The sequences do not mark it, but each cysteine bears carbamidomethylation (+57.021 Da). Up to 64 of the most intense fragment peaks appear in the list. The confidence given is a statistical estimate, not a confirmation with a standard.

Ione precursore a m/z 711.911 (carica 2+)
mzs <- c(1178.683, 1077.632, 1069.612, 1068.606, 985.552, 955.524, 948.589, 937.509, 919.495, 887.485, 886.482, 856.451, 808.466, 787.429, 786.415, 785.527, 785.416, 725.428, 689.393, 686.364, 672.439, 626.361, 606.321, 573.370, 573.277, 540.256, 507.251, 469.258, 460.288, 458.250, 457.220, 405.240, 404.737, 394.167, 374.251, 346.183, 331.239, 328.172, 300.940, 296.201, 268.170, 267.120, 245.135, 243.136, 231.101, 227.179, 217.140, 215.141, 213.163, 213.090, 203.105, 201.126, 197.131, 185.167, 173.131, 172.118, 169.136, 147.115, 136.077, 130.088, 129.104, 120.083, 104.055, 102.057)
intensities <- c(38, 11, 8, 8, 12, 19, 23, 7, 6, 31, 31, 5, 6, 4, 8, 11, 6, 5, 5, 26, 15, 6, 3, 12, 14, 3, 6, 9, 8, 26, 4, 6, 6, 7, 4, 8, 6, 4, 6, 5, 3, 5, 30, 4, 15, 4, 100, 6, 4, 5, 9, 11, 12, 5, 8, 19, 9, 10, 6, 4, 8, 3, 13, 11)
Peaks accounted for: 147.115: y_1 +K; 331.239: y_3 +AI; 460.288: y_4 +E; 573.370: y_5 +L; 672.439: y_6 +V; 785.527: y_7 +L; 948.589: y_8 +Y; 1077.632: y_9 +E; 1178.683: y_10 +T; 245.135: b_2 +MI; 346.183: b_3 +T; 129.104: y_1-18; 130.088: y_1-17; 328.172: b_3-18; 457.220: b_4-18; 217.140: a_2; 185.167: int LV-28; 197.131: int IT-18; 203.105: int TE-28; 213.090: int TE-18; 213.163: int LV; 215.141: int IT; 231.101: int TE; 243.136: int LE; 394.167: int TEY; 507.251: int ITEY; 102.057: Imm-E; 104.055: Imm-M; 136.077: Imm-Y
Peptide call: MITEYLVLEAIK (confidence 99%)
Modifications: none
Formula: C66H111N13O19S
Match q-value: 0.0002
Neutral mass: 1421.807 Da
Stretches of unproven order: M1-I2, A10-I11

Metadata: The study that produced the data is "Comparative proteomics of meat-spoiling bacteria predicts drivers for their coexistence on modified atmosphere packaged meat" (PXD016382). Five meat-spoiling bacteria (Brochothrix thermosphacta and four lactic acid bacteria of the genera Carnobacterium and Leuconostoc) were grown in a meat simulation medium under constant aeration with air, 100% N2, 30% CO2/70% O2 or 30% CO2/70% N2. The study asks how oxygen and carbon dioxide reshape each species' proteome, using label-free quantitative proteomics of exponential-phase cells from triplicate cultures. Sample details: material: bacterial cells; medium: meat simulation medium; time: exponential growth phase. Enzymatic digestion was performed using trypsin. The peptide ions were fragmented by HCD; the mass spectrometer was Q Exactive HF-X.